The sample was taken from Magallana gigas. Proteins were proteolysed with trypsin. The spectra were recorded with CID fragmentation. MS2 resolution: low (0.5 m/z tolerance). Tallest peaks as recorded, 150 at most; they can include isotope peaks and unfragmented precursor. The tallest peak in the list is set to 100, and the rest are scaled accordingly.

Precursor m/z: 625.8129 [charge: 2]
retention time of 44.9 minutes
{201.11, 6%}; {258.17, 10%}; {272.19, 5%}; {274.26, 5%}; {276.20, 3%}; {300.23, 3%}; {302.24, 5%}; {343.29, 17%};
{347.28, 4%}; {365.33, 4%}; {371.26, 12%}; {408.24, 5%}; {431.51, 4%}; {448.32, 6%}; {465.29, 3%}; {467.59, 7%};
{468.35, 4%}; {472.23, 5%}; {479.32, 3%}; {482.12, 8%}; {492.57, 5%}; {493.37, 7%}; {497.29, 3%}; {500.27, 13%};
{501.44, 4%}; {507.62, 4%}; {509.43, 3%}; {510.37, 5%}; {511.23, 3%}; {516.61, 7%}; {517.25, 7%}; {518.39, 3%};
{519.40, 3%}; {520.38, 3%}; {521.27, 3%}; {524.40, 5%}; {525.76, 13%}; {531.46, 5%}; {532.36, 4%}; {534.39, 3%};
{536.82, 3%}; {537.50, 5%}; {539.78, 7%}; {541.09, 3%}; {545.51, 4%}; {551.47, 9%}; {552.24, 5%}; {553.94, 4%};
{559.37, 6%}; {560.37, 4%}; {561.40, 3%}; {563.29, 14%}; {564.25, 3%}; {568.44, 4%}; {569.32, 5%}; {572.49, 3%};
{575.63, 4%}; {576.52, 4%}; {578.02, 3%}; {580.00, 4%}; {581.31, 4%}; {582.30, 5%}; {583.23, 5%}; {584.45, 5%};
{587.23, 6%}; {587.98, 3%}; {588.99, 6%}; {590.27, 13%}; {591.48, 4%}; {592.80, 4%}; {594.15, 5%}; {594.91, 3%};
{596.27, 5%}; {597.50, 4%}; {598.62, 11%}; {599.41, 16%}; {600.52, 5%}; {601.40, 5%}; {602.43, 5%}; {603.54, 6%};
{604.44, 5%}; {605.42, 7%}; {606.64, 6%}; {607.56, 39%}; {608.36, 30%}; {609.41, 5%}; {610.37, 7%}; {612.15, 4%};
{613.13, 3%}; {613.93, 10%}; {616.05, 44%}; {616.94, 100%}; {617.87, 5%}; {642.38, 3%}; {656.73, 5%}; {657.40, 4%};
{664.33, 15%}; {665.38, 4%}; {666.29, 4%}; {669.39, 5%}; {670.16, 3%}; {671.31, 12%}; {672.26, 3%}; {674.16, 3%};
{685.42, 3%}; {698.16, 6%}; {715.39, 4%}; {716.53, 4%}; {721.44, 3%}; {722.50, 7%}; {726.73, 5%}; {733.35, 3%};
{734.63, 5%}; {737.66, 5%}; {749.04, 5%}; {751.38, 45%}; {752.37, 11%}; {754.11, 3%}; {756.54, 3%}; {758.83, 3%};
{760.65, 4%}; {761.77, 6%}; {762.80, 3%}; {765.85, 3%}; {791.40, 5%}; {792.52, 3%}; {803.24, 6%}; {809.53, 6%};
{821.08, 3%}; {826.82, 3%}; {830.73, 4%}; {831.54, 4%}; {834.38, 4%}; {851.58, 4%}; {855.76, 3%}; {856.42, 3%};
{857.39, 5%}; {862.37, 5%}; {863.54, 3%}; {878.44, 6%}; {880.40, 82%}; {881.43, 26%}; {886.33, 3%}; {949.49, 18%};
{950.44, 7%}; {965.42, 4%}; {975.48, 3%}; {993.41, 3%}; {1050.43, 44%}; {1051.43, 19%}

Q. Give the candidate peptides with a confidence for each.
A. SIGIESTDTATR
Probability: 99%

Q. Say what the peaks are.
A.
ion	m/z
b2	201.11
b3	258.17
y2	276.20
a4	343.29
y3	347.28
b4	371.26
y4	448.32
b5	500.27
b5 isotope	501.44
y10^2+	525.76
y5	563.29
y5 isotope	564.25
b6-H2O	569.32
b6	587.23
parent-H2O^2+	616.94
y6	664.33
y6 isotope	665.38
y7-H2O	733.35
y7	751.38
y7 isotope	752.37
y8-H2O	862.37
y8-H2O isotope	863.54
y8	880.40
y8 isotope	881.43
y10	1050.43
y10 isotope	1051.43

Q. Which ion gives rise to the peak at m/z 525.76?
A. The peak at m/z 525.76 comes from y10^2+, that is, the last 10 residues (GIESTDTATR), charge 2+.

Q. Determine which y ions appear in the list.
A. y2, y3, y4, y5, y6, y7, y8 and y10.

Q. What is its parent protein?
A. Thrombospondin type-1 domain-containing protein 7B (CGI_10016673, K1PYH3), residues 1507 to 1518 (other genes whose proteins hold it: 2).

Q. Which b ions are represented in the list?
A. b2, b3, b4, b5 and b6.